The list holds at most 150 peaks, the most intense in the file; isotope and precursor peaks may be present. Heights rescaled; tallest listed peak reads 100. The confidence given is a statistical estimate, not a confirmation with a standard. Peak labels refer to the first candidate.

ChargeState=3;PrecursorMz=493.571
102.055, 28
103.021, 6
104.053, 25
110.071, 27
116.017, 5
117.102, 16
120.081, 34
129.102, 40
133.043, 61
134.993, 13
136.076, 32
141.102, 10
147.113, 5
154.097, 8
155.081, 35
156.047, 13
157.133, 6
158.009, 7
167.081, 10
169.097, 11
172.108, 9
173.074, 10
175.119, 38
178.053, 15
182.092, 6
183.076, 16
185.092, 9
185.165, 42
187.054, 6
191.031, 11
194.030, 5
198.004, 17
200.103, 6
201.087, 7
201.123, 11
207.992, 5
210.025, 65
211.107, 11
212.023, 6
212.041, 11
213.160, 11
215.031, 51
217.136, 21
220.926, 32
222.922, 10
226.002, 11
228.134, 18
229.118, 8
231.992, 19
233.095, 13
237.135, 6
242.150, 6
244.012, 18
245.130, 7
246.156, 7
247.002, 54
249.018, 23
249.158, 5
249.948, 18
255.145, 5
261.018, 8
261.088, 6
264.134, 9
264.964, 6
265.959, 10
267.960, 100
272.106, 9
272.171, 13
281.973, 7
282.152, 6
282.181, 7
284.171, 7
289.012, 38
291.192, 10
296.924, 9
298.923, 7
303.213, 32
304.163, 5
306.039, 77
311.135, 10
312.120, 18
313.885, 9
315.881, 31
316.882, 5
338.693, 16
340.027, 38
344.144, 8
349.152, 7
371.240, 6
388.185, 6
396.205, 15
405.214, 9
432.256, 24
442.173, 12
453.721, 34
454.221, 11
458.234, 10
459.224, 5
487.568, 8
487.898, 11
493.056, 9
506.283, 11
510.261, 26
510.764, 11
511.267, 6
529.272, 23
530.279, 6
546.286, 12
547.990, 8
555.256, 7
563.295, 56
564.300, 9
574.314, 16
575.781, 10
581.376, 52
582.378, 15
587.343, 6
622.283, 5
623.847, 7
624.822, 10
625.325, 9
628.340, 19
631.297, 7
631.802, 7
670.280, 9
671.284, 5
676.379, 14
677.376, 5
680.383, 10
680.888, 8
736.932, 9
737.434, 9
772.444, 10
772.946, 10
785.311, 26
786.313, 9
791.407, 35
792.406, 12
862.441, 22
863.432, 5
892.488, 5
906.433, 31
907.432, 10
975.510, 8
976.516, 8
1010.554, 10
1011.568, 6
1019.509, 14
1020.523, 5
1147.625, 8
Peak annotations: 175.12 [y1]; 303.21 [y2]; 432.26 [y3]; 563.30 [y4]; 282.15 [y4 2+]; 676.38 [y5]; 338.69 [y5 2+]; 791.41 [y6]; 396.21 [y6 2+]; 906.43 [y7]; 453.72 [y7 2+]; 1019.51 [y8]; 510.26 [y8 2+]; 575.78 [y9 2+]; 200.10 [b2]; 631.30 [y10-H2O 2+]; 182.09 [b2-H2O]; 183.08 [b2-NH3]; 311.14 [b3-H2O]; 312.12 [b3-NH3]; 442.17 [b4-H2O]; 555.26 [b5-H2O]; 670.28 [b6-H2O]; 785.31 [b7-H2O]; 172.11 [a2]; 487.57 [prec-H2O 3+]; 487.90 [prec-NH3 3+]; 344.14 [int(LDD)]; 102.06 [immonium E]; 104.05 [immonium M]; 454.22 [y7 2+ 13C]; 510.76 [y8 2+ 13C]; 511.27 [y8 2+ 13C2]; 564.30 [y4 13C]; 631.80 [y10-H2O 2+ 13C]; 671.28 [b6-H2O 13C]; 786.31 [b7-H2O 13C]; 792.41 [y6 13C]; 907.43 [y7 13C]
Proposed peptides:
1. QAEMLDDLMEKR	99%
PTMs: none; Chemical formula: C60H103N17O22S2; Cleavages seen: 10 of 11; Precursor neutral mass: 1477.691 Da; Order taken from the database: Q1-A2

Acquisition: Organisms in this study: Homo sapiens and Mus musculus. Digestion enzyme: trypsin. Spectra from Q Exactive.